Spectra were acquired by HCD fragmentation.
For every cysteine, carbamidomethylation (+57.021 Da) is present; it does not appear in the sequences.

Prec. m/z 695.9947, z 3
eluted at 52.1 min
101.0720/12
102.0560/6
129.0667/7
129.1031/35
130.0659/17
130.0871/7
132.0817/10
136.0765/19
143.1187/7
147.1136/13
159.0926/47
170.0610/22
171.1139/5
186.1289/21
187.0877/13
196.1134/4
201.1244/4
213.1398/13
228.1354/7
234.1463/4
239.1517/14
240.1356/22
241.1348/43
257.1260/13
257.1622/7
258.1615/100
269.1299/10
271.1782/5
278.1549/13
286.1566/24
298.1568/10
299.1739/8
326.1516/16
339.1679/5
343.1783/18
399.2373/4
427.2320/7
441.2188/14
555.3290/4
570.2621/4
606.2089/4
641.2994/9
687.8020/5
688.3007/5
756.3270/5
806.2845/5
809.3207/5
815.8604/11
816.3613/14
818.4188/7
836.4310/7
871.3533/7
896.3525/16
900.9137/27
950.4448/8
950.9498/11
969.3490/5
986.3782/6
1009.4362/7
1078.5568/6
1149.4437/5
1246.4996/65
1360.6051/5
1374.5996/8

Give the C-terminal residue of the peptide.
It is lysine (K).

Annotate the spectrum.
101.07 imm. Q, 102.06 imm. E, 129.07 GA internal, 129.10 y1-H2O, 130.09 y1-NH3, 136.08 imm. Y, 143.12 GI-CO internal, 147.11 y1, 159.09 imm. W, 171.11 GI internal, 228.14 GIG internal, 257.13 GAQ internal, 257.16 QK internal, 258.16 a2, 278.15 y2, 286.16 b2, 299.17 GIGA internal, 343.18 b3, 441.22 y3, 570.26 y4, 606.21 PYDDD internal, 641.30 y5, 687.80 y11^2+, 688.30 y11^2+ isotope, 756.33 y6, 815.86 y14^2+, 816.36 y14^2+ isotope, 871.35 y7, 900.91 y16^2+, 950.44 y17^2+, 950.95 y17^2+ isotope, 969.35 y8-NH3, 986.38 y8, 1149.44 y9, 1246.50 y10, 1374.60 y11

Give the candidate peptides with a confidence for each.
WVGIGAQKPYDDDAEYMK [99%]